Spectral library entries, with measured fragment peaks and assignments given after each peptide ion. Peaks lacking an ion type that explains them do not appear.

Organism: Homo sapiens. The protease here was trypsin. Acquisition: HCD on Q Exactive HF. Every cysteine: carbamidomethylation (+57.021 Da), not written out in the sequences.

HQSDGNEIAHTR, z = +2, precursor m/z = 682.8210
101.071	62	immonium Q
110.072	843	immonium H
175.119	243	y1
239.114	55	int(HT)
248.114	71	b2-H2O
249.098	265	b2-NH3
266.126	517	b2
276.167	71	y2
353.157	51	b3
413.222	66	y3
468.182	82	b4
484.264	102	y4
597.346	90	y5
605.285	163	y11-H2O++
605.778	178	y11-NH3++
614.289	68	y11++
673.815	320	parent-H2O++
897.456	296	y8
1012.486	104	y9
1081.500	64	y10-H2O
1082.491	66	y10-NH3
1099.512	999	y10
1209.564	47	y11-H2O
1210.552	108	y11-NH3
1227.575	355	y11
P(correct): 99%